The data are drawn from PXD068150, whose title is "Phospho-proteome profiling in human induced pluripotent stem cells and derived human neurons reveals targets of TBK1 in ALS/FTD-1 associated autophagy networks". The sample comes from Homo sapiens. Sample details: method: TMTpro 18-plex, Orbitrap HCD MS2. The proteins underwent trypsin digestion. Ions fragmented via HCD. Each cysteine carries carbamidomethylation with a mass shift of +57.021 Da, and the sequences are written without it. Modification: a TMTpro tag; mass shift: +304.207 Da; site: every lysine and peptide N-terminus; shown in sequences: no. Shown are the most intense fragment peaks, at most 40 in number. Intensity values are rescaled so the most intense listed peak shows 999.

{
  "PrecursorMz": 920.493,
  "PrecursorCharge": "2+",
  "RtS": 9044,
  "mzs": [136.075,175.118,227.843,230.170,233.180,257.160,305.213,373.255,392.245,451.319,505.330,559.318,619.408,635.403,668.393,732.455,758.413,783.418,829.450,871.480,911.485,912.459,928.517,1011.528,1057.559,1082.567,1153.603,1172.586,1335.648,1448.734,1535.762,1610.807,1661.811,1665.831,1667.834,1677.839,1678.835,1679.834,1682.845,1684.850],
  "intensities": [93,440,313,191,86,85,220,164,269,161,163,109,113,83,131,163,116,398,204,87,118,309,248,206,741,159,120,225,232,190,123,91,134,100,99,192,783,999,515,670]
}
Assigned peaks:
175.118 → y1 +R
373.255 → y3 +VV
559.318 → y5 +GE
758.413 → y7 +AQ
829.450 → y8 +A
928.517 → y9 +V
1057.559 → y10 +E
1172.586 → y11 +D
1335.648 → y12 +Y
1448.734 → y13 +L
392.245 → b1 +S
505.330 → b2 +L
668.393 → b3 +Y
783.418 → b4 +D
912.459 → b5 +E
1011.528 → b6 +V
1082.567 → b7 +A
1153.603 → b8 +A
257.160 → y2-NH3
911.485 → parent-H2O^2
136.075 → imm(Y)
305.213 → tag ion
Candidate sequences:
1. SLYDEVAAQGEVVR: confident, 99%
Chemical formula: C74[13C]7H131N19[15N]2O27
Matched intensity: 50%
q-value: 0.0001
From protein: Bifunctional glutamate/proline--tRNA ligase (EPRS1, P07814)
Protein positions: 825-838